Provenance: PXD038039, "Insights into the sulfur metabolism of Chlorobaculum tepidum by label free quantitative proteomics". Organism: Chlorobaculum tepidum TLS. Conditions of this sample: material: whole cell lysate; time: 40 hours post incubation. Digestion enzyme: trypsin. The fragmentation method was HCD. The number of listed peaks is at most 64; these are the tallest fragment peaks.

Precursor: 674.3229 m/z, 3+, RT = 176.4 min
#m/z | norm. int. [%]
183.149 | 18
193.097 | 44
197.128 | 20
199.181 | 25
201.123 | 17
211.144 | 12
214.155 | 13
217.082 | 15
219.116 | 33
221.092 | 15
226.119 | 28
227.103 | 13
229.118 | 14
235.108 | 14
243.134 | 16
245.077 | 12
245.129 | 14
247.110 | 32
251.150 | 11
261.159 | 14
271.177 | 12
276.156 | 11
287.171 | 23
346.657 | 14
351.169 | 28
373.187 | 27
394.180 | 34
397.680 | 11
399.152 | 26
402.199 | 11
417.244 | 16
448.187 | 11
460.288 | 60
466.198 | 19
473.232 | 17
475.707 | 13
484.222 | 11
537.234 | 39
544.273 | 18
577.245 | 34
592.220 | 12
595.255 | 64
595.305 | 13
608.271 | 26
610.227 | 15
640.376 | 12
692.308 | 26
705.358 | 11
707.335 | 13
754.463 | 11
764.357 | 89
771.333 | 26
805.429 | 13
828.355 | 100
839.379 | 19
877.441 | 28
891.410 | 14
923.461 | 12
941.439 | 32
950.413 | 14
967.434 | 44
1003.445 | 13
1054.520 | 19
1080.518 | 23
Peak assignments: y3 +M(ox)GK (351.17); y4 +D (466.20); y5 +A (537.23); y6 +A (608.27); y7 +Y (771.33); y8 +G (828.36); y9 +I (941.44); y10 +L (1054.52); b2 +M(ox)V (247.11); b3 +F (394.18); b5 +SN (595.26); b6 +P (692.31); b7 +F (839.38); b8 +Q (967.43); b9 +L (1080.52); y3-CH4SO (287.17); y4-CH4SO (402.20); y4-H2O (448.19); y5-CH4SO (473.23); y6-CH4SO (544.27); y7-CH4SO (707.34); y8-CH4SO (764.36); y9-CH4SO (877.44); b5-H2O (577.25); b8-NH3 (950.41); a2 (219.12); internal GY-CO (193.10); internal GY (221.09); internal FS (235.11); internal PF (245.13); internal PFQ (373.19)
Call: M(ox)VFSNPFQLIGYAADM(ox)GK
Est. probability: 99%
Not ruled out: -
Mods: oxidation on M1 and oxidation on M16
Theoretical neutral mass: 2019.9434 Da
Mass error: +1.7 ppm
Cleavages seen: 13 of 17
Protein: Chlorosome protein I (csmI, O68988)
Protein positions: 99-116
Protein's organism: Chlorobaculum tepidum
Observed mass: 2019.947 Da